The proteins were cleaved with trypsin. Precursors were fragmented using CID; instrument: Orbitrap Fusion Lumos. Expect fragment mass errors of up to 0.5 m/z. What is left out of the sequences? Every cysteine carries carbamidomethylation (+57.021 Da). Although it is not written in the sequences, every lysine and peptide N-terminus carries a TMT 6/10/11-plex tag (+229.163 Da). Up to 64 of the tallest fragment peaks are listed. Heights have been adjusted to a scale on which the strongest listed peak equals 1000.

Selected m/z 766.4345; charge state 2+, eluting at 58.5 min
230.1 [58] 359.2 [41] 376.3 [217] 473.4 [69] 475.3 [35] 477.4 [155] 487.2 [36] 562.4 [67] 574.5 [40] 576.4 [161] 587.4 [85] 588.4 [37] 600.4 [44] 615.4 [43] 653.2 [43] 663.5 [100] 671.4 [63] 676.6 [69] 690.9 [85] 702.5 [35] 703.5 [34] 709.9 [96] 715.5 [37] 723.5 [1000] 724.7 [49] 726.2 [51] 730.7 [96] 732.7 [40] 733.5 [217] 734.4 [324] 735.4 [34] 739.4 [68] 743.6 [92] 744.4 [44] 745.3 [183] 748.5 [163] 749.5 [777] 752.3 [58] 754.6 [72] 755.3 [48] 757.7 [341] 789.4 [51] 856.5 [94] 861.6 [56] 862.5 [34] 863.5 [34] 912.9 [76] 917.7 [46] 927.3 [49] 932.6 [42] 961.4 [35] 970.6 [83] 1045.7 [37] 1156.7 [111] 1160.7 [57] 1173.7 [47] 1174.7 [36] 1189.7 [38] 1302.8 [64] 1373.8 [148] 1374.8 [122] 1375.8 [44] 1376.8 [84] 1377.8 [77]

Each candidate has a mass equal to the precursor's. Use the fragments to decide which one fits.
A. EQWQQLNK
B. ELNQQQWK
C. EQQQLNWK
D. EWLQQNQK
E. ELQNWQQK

The answer is C. Totals of matched b and y ions: 7 for A, 8 for B, 15 for C, 5 for D and 7 for E.

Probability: 99%
Assignments:
  757.7 precursor-H2O++
  376.3 y1
  1156.7 b7
  856.5 b5
  743.6 b4
  587.4 a3
  970.6 b6
  676.6 y3
  562.4 y2
  789.4 y4
  1173.7 y7
  917.7 y5
  744.4 b4 isotope
  615.4 b3
  1045.7 y6
  715.5 a4
  1174.7 y7 isotope
  487.2 b2